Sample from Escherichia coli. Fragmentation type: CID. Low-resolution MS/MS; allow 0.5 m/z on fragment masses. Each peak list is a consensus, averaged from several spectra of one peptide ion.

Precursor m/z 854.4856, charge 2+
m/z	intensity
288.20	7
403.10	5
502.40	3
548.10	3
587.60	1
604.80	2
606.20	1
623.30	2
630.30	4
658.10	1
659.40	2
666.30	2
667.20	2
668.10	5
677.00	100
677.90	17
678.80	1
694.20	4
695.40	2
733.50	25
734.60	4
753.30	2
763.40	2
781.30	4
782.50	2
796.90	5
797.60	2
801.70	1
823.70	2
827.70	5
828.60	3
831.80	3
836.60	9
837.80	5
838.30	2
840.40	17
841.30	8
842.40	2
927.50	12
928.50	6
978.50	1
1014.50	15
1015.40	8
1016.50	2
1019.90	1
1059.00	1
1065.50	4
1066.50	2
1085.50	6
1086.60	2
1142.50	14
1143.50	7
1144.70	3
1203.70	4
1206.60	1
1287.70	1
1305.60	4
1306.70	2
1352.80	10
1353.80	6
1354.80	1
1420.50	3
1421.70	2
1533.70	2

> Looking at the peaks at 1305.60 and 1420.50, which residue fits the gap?
They sit 114.90 apart, and that matches aspartate (D) (residue mass 115.03).

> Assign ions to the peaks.
y2 = 288.20, y3 = 403.10, y4 = 502.40, y5 = 630.30, y7 = 840.40, y8 = 927.50, y9 = 1014.50, y10 = 1085.50, y11 = 1142.50, y13 = 1352.80, y13²⁺ = 677.00, y14²⁺ = 733.50, b7 = 694.20, b8 = 781.30, b12 = 1206.60, b13 = 1305.60, b14 = 1420.50, b5-H2O = 548.10, y7 M+1 = 841.30, y8 M+1 = 928.50, y9 M+1 = 1015.40, y10 M+1 = 1086.60, y11 M+1 = 1143.50, b13 M+1 = 1306.70, y13 M+1 = 1353.80, b14 M+1 = 1421.70

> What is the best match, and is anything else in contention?
EILPIGASSPIQVDIR (99%)